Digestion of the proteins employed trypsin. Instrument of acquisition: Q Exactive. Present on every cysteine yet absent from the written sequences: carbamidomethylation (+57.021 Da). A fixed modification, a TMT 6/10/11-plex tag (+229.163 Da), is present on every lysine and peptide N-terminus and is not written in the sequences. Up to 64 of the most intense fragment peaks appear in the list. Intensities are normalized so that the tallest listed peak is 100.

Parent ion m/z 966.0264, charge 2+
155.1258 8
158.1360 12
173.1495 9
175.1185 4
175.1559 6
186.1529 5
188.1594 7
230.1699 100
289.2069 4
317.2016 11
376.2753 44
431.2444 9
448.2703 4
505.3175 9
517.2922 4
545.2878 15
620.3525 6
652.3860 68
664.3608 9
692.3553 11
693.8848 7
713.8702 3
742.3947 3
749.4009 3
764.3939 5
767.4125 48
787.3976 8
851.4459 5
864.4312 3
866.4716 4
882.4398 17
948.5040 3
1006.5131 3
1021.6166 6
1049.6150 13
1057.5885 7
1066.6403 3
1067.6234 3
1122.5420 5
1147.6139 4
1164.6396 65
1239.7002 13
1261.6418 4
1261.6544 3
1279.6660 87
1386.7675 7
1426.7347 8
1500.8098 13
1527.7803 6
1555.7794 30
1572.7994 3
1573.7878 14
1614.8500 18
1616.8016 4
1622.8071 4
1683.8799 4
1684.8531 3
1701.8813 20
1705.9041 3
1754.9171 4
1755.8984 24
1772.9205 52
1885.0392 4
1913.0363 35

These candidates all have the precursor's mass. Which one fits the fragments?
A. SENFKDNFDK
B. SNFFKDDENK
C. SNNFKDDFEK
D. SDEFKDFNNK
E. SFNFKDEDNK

Candidate C: SNNFKDDFEK.

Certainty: almost certain
Peaks accounted for: 230.1699 (cleaved tag); 289.2069 (a1); 317.2016 (b1); 376.2753 (y1); 431.2444 (b2); 505.3175 (y2); 517.2922 (a3); 545.2878 (b3); 620.3525 (y6^2); 652.3860 (y3); 664.3608 (a4); 692.3553 (b4); 693.8848 (y7^2); 713.8702 (b8^2); 742.3947 (y8-NH3^2); 749.4009 (y4-H2O); 767.4125 (y4); 864.4312 (y5-H2O); 882.4398 (y5); 1021.6166 (a5); 1049.6150 (b5); 1147.6139 (b6-NH3); 1164.6396 (b6); 1239.7002 (y6); 1261.6544 (b7-H2O); 1279.6660 (b7); 1386.7675 (y7); 1426.7347 (b8); 1500.8098 (y8); 1527.7803 (a9); 1555.7794 (b9); 1614.8500 (y9)